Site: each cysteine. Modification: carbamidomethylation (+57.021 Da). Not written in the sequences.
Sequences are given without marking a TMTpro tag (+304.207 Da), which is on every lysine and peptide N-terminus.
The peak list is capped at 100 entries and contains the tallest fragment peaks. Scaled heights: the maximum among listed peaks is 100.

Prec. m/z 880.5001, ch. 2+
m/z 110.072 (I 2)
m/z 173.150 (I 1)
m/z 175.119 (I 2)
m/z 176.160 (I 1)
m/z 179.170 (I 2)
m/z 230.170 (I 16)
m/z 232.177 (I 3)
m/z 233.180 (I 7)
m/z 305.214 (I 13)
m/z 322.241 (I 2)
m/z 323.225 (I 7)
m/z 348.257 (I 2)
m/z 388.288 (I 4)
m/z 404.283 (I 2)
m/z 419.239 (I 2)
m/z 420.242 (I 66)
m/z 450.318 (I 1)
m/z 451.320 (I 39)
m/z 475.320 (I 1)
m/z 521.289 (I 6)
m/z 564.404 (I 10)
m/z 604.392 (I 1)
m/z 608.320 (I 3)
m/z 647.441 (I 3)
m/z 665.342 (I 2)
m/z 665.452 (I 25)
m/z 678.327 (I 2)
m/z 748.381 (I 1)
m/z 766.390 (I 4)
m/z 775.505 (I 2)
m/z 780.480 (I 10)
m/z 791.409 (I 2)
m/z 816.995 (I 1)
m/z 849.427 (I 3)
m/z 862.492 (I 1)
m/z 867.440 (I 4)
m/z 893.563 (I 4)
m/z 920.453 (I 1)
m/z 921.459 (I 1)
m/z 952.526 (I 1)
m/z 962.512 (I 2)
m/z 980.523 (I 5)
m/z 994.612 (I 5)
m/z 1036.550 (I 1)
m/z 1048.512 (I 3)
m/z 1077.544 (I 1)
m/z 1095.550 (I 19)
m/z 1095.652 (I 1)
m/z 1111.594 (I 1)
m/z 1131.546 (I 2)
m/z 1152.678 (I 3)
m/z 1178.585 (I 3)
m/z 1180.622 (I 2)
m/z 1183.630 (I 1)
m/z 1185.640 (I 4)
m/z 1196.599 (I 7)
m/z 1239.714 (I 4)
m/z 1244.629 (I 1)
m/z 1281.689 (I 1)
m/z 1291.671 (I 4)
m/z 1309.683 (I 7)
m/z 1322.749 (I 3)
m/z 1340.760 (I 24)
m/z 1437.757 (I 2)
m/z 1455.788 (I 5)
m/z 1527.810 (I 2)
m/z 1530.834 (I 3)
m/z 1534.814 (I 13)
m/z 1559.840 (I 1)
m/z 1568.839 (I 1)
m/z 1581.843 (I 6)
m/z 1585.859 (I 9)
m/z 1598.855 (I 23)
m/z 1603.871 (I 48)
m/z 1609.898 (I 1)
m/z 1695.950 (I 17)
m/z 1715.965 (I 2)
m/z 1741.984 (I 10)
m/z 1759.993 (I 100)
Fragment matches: intact tag at 305.214, b1 at 420.242, y1 at 451.320, b2 at 521.289, y2 at 564.404, b3 at 608.320, y3-H2O at 647.441, b4 at 665.342, y3 at 665.452, b5-H2O at 748.381, b5 at 766.390, y4 at 780.480, b6-H2O at 849.427, b6 at 867.440, y5 at 893.563, a7 at 952.526, b7-H2O at 962.512, b7 at 980.523, y6 at 994.612, b8-H2O at 1077.544, b8 at 1095.550, y7 at 1095.652, y8 at 1152.678, b9-H2O at 1178.585, b9 at 1196.599, y9 at 1239.714, a10 at 1281.689, b10-H2O at 1291.671, b10 at 1309.683, y10-H2O at 1322.749, y10 at 1340.760, precursor at 1759.993
Interpretation: N(+0.98)TSGTTLDTIK
Reliability: very high
Modifications: deamidation on N1
Formula: C63[13C]14H132N14[15N]4O27
Theoretical neutral mass: 1758.9860 Da
Error: -0.2 ppm
Intensity explained: 63%
Backbone bonds with an ion: 10 of 10
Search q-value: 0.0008
Protein match: Titin (TTN, A0A9F5I8Y1)
Organism: Python bivittatus
Observed mass: 1758.986 Da
Order taken from the database: none

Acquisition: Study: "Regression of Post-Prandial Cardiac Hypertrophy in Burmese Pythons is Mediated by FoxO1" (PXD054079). organism=Python bivittatus. Sample details: material: heart ventricle tissue; mixed: pooled feeding timepoints (TMT multiplex). Enzyme used for proteolysis: trypsin. What were the spectra measured on? Q Exactive HF-X. Fragment m/z values are singly charged equivalents where a charge could be assigned, and as recorded otherwise.